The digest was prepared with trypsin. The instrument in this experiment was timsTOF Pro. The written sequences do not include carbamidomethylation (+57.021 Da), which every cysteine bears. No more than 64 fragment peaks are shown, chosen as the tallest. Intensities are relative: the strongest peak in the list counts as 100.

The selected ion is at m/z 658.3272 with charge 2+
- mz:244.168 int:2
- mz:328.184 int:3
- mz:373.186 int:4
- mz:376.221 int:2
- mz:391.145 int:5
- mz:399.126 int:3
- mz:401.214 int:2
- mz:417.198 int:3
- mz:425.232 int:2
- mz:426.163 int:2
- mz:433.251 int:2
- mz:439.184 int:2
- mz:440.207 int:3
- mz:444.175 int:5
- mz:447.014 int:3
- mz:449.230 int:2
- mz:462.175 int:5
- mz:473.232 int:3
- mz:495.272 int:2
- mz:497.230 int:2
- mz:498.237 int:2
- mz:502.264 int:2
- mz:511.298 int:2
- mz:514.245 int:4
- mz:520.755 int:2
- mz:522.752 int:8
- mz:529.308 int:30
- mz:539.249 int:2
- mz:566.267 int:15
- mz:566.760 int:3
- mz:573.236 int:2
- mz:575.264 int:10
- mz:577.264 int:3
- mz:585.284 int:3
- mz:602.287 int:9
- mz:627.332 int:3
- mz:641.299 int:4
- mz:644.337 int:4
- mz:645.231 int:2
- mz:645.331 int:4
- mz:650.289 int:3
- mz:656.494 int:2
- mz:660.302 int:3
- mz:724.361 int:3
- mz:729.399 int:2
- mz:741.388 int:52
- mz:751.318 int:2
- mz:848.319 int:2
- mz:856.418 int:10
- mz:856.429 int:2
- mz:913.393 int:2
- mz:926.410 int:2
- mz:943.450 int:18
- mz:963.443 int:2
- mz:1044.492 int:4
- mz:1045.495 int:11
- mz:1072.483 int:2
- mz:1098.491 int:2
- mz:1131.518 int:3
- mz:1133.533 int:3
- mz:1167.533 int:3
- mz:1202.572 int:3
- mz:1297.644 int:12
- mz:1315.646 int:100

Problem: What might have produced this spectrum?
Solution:
1. LASTSDPDERPK (prob. 99%)

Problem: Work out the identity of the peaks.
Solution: y2+ (244.17), internal STSD (391.15), y4-H2O+ (511.30), y9-NH3++ (514.25), y9++ (522.75), y4+ (529.31), y10++ (566.27), b6+ (575.26), b11++ (585.28), y5+ (644.34), y6-NH3+ (724.36), y6+ (741.39), y7+ (856.42), y8-NH3+ (926.41), y8+ (943.45), y9+ (1044.49), b10+ (1072.48), y10+ (1131.52), y11+ (1202.57), p+ (1315.65)

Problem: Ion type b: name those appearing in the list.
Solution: b6, b10 and b11.